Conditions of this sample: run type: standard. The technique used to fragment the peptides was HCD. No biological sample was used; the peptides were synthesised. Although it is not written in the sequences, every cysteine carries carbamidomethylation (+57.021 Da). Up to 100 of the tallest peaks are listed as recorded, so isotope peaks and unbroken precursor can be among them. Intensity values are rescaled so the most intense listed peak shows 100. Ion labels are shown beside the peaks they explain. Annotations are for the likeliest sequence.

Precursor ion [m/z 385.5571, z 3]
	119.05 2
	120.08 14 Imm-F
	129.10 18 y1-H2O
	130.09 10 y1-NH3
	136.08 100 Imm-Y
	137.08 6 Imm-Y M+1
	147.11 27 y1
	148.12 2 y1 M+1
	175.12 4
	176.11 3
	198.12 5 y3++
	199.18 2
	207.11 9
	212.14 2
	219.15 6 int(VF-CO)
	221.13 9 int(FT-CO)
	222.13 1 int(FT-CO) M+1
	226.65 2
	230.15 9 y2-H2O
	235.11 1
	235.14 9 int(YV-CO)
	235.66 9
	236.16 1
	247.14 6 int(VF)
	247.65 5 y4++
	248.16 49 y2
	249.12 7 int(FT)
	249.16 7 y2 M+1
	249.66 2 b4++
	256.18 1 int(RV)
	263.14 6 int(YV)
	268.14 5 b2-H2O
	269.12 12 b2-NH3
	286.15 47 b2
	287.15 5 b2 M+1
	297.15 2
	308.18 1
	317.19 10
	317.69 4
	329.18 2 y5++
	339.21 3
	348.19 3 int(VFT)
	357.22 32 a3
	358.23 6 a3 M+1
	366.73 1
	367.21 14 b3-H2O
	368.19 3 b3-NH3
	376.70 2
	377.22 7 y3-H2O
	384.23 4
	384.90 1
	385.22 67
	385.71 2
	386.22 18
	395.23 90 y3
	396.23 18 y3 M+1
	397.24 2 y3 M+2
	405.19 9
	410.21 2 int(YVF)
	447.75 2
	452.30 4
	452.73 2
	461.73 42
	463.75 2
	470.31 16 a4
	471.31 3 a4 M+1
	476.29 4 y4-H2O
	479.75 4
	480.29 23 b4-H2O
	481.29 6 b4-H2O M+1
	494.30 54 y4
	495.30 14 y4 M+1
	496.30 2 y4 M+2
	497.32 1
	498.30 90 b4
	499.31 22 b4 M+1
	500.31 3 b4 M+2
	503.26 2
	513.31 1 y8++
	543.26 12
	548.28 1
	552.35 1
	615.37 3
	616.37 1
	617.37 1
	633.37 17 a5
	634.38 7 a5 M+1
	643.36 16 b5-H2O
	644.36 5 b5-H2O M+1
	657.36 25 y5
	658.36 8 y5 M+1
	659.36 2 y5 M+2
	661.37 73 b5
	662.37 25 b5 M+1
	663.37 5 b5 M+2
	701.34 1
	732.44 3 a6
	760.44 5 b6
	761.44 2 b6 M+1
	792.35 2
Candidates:
* ERVLYVFTK	almost certain
Modifications: none
Calculated mass: 1153.6495 Da
Backbone bonds with an ion: 7 of 8
Observed mass: 1153.649 Da